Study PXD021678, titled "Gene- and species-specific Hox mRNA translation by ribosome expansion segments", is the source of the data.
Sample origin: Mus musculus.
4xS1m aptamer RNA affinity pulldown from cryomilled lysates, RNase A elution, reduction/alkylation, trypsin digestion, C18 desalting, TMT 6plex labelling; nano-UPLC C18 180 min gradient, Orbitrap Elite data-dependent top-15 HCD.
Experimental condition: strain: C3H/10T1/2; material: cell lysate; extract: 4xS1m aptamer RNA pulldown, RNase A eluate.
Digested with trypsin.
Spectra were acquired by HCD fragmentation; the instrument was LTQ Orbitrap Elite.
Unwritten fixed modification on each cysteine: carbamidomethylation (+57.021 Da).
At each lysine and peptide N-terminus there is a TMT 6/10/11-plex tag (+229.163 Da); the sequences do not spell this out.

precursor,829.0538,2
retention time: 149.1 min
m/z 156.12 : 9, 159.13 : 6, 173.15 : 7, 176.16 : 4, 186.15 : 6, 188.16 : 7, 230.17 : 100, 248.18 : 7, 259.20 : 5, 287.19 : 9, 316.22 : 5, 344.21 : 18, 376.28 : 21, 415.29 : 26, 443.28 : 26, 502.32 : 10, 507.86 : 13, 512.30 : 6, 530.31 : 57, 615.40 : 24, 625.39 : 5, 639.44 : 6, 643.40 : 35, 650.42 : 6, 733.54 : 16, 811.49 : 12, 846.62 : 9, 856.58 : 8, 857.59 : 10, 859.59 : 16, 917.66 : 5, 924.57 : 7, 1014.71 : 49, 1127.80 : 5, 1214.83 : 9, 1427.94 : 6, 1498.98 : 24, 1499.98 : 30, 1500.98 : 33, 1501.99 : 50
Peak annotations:
m/z 230.17: tag ion
m/z 259.20: a1+
m/z 287.19: b1+
m/z 316.22: a2+
m/z 344.21: b2+
m/z 376.28: y1+
m/z 415.29: a3+
m/z 443.28: b3+
m/z 502.32: a4+
m/z 507.86: y5++
m/z 512.30: b4-H2O+
m/z 530.31: b4+
m/z 615.40: a5+
m/z 625.39: b5-H2O+
m/z 639.44: internal PALK
m/z 643.40: b5+
m/z 733.54: y2+
m/z 811.49: b7+
m/z 846.62: y3+
m/z 917.66: y4+
m/z 924.57: b8+
m/z 1014.71: y5+
m/z 1127.80: y6+
m/z 1214.83: y7+
What it could be:
1. GGVSLPALKK	99%
Modified residues: only the fixed ones | Chemical formula: C68[13C]12H140N15[15N]3O18 | Intensity explained: 67% | Backbone bonds with an ion: 9 of 9 | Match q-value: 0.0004 | Observed mass: 1656.093 Da | Residues whose order the peaks leave open: none